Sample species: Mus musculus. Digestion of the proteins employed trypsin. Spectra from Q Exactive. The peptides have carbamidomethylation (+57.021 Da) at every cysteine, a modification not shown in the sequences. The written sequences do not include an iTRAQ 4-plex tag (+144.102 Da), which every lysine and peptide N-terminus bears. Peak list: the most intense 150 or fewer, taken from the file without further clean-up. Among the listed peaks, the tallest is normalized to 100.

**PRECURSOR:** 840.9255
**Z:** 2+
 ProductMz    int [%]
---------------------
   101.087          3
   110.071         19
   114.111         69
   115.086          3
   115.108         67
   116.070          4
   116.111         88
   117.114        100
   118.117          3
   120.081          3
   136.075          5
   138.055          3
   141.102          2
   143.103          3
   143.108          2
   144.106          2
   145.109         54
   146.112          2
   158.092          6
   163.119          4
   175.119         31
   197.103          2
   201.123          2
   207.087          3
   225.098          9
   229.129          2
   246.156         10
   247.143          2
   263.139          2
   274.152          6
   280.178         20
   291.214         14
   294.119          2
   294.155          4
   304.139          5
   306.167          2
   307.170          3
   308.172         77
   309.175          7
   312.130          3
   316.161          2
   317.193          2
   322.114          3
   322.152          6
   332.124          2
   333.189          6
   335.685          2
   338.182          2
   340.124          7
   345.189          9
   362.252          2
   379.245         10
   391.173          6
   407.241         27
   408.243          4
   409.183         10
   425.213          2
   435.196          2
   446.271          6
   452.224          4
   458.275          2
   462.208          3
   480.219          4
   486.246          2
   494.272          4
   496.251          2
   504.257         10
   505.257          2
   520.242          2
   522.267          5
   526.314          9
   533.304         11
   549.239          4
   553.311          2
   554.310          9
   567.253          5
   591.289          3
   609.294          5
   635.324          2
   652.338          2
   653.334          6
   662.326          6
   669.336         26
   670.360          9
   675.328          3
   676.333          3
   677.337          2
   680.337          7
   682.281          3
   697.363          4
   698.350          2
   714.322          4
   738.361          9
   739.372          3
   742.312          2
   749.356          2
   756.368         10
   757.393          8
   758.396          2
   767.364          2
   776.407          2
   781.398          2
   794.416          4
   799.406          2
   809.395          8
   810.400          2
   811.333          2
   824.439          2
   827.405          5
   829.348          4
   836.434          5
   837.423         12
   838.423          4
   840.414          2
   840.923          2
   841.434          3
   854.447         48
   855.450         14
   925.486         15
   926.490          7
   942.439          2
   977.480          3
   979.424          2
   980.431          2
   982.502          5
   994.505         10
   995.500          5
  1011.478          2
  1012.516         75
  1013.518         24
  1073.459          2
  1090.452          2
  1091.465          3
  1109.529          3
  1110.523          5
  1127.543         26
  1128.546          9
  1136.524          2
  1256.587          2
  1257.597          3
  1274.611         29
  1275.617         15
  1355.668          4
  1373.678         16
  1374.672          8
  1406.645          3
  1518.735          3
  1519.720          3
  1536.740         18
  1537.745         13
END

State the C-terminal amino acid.
Arginine, R.

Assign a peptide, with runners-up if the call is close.
YVFDSAPSHSISAR - 0.99

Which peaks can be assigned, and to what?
{"117.114": "tag reporter", "116.111": "tag reporter", "308.172": "b1", "1012.516": "y10", "114.111": "tag reporter", "115.108": "tag reporter", "145.109": "cleaved tag", "854.447": "y8", "175.119": "y1", "1274.611": "y12", "407.241": "b2", "1127.543": "y11", "669.336": "b4", "1013.518": "y10 M+1", "280.178": "a1", "110.071": "H immonium", "1373.678": "y13", "1275.617": "y12 M+1", "925.486": "y9", "855.450": "y8 M+1", "837.423": "y8-NH3", "533.304": "y5", "409.183": "PSHS internal", "756.368": "b5", "246.156": "y2", "994.505": "y10-H2O", "379.245": "a2", "738.361": "b5-H2O", "1128.546": "y11 M+1", "670.360": "y6", "526.314": "a3", "225.098": "SH internal", "554.310": "b3", "809.395": "b6-H2O", "1374.672": "y13 M+1", "757.393": "y7", "926.490": "y9 M+1", "309.175": "b1 M+1", "446.271": "y4", "333.189": "y3", "322.152": "PSH internal", "158.092": "y1-NH3", "653.334": "y6-NH3", "995.500": "y10-H2O M+1", "609.294": "b10-H2O++", "827.405": "b6", "304.139": "PSH-H2O internal", "1110.523": "y11-NH3", "522.267": "PSHSI internal", "836.434": "y8-H2O", "136.075": "Y immonium", "838.423": "y8-NH3 M+1", "408.243": "b2 M+1", "1355.668": "y13-H2O", "120.081": "F immonium", "312.130": "SHS internal", "1109.529": "y11-H2O", "207.087": "SH-H2O internal", "118.117": "tag reporter M+1", "425.213": "SHSI internal", "338.182": "HSI internal", "316.161": "y3-NH3", "810.400": "b6-H2O M+1", "758.396": "y7 M+1", "229.129": "y2-NH3", "840.923": "prec++", "201.123": "SI internal", "197.103": "SH-CO internal", "247.143": "VF internal", "799.406": "a6", "146.112": "cleaved tag M+1", "294.119": "SHS-H2O internal"}

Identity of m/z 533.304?
Assignment for m/z 533.304: y5, i.e. the last 5 residues (SISAR), charge 1+.

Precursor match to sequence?
With a calculated m/z of 840.9267, the error comes to -1.5 ppm.

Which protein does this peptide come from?
Ciliary microtubule associated protein 1A (Cimap1a, Q920N1), residues 114 to 127.

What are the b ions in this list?
b1, b2, b3, b4, b5 and b6.